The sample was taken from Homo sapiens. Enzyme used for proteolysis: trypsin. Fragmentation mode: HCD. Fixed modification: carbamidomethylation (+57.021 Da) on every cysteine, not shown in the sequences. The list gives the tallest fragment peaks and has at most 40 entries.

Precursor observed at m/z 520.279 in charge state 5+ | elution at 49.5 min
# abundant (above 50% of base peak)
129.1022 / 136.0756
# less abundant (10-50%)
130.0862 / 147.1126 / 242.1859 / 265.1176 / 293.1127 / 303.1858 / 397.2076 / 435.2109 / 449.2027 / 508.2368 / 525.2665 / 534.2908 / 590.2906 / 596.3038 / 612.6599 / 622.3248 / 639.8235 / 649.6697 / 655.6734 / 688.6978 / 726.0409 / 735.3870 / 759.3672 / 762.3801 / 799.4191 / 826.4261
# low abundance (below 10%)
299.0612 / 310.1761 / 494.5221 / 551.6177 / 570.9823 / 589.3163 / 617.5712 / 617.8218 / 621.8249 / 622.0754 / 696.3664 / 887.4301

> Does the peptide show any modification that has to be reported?
No, nothing to report.

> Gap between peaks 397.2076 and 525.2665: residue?
The difference is 128.0589, which corresponds to glutamine (Q), residue mass 128.0586.

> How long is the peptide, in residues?
The peptide is 21 residues long.

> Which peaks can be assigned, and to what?
y1-H2O+ (129.1022), y1-NH3+ (130.0862), Imm-Y (136.0756), y1+ (147.1126), b2+ (242.1859), int YE-CO (265.1176), int YE (293.1127), y2+ (310.1761), y3+ (397.2076), y7-H2O++ (435.2109), y4-NH3+ (508.2368), y4+ (525.2665), b4+ (534.2908), b14+++ (570.9823), y5+ (596.3038), y15+++ (612.6599), y16+++ (655.6734), y17+++ (688.6978), y6+ (759.3672), y12++ (762.3801), y13++ (826.4261), y7+ (887.4301)

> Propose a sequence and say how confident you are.
1. LKYEVEALKEKLEHQYAQSYK (confidence 99%)

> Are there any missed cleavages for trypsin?
3, after K2, K9 and K11.

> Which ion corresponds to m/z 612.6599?
m/z 612.6599 is labelled y15+++, which refers to the last 15 residues (ALKEKLEHQYAQSYK), charge 3+.

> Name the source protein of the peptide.
Nuclear distribution protein nudE-like 1 (NDEL1, Q9GZM8), residues 72 to 92.